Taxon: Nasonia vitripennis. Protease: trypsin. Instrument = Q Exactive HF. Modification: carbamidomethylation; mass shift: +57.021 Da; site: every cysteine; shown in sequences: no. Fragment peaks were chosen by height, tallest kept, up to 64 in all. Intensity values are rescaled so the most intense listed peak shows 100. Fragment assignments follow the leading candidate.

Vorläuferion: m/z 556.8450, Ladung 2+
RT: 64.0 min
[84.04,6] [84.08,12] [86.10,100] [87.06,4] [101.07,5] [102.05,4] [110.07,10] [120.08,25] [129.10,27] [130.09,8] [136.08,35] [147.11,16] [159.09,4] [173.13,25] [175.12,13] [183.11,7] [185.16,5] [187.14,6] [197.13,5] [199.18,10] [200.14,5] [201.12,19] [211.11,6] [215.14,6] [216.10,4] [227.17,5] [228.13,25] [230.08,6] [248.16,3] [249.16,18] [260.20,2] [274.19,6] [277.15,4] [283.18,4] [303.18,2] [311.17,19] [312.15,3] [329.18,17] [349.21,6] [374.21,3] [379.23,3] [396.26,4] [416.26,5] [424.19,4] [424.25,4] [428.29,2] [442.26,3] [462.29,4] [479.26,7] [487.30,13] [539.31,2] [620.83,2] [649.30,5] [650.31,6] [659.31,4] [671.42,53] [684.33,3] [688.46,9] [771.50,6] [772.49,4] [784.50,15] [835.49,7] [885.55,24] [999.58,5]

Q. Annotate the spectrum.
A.
ion	m/z
y1	175.12
y2	303.18
y3	416.26
y4	487.30
y6	671.42
y7	784.50
y8	885.55
y9	999.58
b2	228.13
b3	329.18
b4	442.26
b2-NH3	211.11
b3-H2O	311.17
b3-NH3	312.15
b4-H2O	424.25
a2	200.14
internal-TI-CO	187.14
internal-TI-H2O	197.13
internal-II-CO	199.18
internal-TI	215.14
internal-NT	216.10
internal-II	227.17
Imm-Q-NH3	84.04
Imm-L/I	86.10
Imm-N	87.06
Imm-Q	101.07

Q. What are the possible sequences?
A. INTIIAALQR, 0.99